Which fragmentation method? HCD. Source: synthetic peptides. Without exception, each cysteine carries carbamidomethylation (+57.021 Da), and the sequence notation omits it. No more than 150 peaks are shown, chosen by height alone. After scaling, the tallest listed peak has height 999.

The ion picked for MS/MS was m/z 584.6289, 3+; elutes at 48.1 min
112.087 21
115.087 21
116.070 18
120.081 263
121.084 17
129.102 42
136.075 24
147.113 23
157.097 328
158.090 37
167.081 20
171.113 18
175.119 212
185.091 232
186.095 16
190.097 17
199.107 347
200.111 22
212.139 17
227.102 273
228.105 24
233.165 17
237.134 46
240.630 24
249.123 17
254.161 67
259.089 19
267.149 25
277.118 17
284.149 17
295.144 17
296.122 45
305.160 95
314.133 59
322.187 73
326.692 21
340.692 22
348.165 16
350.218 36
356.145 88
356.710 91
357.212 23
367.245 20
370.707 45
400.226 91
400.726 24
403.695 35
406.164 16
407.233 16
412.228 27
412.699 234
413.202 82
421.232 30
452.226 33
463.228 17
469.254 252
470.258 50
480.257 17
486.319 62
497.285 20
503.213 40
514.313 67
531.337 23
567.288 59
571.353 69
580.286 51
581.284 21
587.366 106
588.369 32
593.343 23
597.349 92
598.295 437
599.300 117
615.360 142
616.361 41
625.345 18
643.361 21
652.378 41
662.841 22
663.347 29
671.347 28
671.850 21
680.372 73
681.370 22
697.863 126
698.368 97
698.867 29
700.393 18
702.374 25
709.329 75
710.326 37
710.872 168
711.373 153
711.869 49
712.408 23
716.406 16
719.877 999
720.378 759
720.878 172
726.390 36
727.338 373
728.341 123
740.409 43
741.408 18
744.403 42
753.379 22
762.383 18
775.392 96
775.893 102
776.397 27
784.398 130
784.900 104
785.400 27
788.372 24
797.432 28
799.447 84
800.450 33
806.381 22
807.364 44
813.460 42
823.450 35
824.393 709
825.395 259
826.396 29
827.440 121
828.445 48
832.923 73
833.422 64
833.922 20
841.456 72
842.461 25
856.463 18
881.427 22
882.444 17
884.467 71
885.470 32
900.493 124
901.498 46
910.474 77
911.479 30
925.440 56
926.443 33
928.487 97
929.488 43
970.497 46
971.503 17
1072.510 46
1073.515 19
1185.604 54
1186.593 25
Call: SPEPRLFTPEEFFR
Assignment confidence: near certain
Also possible: none in contention
Mods: none
Monoisotopic mass: 1750.8679 Da
Explained intensity: 83%
Measured neutral mass: 1750.865 Da
Annotation:
y1	175.119
y2	322.187
y3	469.254
y4	598.295
y5	727.338
y6	824.393
y6++	412.699
y7	925.440
y7++	463.228
y8	1072.510
y10++	671.347
y11++	719.877
y11+++	480.257
y12++	784.398
y13++	832.923
b2	185.091
b3	314.133
b5	567.288
b5++	284.149
b6	680.372
b6++	340.692
b7	827.440
b8	928.487
y1-NH3	158.090
y2-NH3	305.160
y3-NH3	452.226
y4-H2O	580.286
y5-H2O	709.329
y6-H2O	806.381
y6-NH3	807.364
y6-H2O++	403.695
y10-NH3++	662.841
y11-H2O++	710.872
y12-H2O++	775.392
b2-H2O	167.081
b3-H2O	296.122
b6-NH3	663.347
b8-H2O	910.474
a2	157.097
a6	652.378
a7	799.447
a8	900.493
int(TP-CO)	171.113
int(TP)	199.107
int(PE)	227.102
int(FT)	249.123
int(PR)	254.161
int(FF-CO)	267.149
int(EF)	277.118
int(FF)	295.144
int(PEE)	356.145
int(PRL)	367.245
int(EEF)	406.164
int(PEEF)	503.213
int(PRLF)	514.313
int(PEPRL)	593.343
int(PRLFT)	615.360
int(PRLFTP)	712.408
int(PEPRLF)	740.409
imm. R-NH3	112.087
imm. F	120.081
imm. F isotope	121.084
b2 isotope	186.095
int(TP) isotope	200.111
int(PE) isotope	228.105
y6++ isotope	413.202
y3 isotope	470.258
y4-H2O isotope	581.284
y4 isotope	599.300
int(PRLFT) isotope	616.361
y10++ isotope	671.850
b6 isotope	681.370
y5-H2O isotope	710.326
y11-H2O++ isotope	711.373
y11-H2O++ 2nd isotope	711.869
y11++ isotope	720.378
y11++ 2nd isotope	720.878
y5 isotope	728.341
int(PEPRLF) isotope	741.408
y12-H2O++ isotope	775.893
y12-H2O++ 2nd isotope	776.397
y12++ isotope	784.900
y12++ 2nd isotope	785.400
a7 isotope	800.450
y6 isotope	825.395
y6 2nd isotope	826.396
b7 isotope	828.445
y13++ isotope	833.422
y13++ 2nd isotope	833.922
a8 isotope	901.498
b8-H2O isotope	911.479
y7 isotope	926.443
b8 isotope	929.488
y8 isotope	1073.515